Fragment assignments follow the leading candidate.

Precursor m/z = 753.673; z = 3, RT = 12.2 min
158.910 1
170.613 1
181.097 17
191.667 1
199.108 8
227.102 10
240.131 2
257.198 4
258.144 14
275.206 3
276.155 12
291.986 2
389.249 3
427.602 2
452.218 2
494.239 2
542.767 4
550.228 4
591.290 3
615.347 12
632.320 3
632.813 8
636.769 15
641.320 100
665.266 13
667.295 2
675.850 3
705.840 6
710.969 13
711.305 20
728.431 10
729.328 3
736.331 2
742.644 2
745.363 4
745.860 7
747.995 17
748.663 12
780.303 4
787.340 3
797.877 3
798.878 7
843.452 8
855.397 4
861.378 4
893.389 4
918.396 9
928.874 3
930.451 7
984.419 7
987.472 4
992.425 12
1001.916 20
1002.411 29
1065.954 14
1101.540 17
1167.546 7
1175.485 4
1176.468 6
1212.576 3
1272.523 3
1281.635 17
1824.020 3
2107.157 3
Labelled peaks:
y2	276.155
y4	550.228
y7	861.378
y8	918.396
y10	1175.485
y11	1272.523
y11²⁺	636.769
y13²⁺	729.328
y18²⁺	1001.916
y19²⁺	1065.954
y19³⁺	710.969
b2	257.198
b8	930.451
b9	987.472
b9²⁺	494.239
b10²⁺	542.767
b11²⁺	591.290
b15²⁺	797.877
b16²⁺	855.397
b18²⁺	992.425
y2-H2O	258.144
prec-NH3³⁺	747.995
y19³⁺+i	711.305
y18²⁺+i	1002.411
Best hit: KKGEDEDKGPPC[+57.0215]GPVN[+0.9840]C[+57.0215]NEK
Probability correct: 0.75
Other contenders: KKGEDEDKGPPC[+57.0215]GPVNC[+57.0215]N[+0.9840]EK, 0.20
Localization is not certain.
Source protein: Proteasome activator complex subunit 1 (PSME1, Q06323) | Location: 90-109 | Species: Homo sapiens

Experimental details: Sampled organism(s): Homo sapiens. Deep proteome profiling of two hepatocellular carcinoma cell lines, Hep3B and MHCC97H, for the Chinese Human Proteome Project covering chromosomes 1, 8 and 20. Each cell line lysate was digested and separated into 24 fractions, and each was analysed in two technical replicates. Sample details: run type: fraction series; strain: MHCC97H; material: cells; health: hepatocellular carcinoma; method: Q Exactive, data-dependent LC-MS/MS; fraction: fraction 13. Fragmentation | HCD.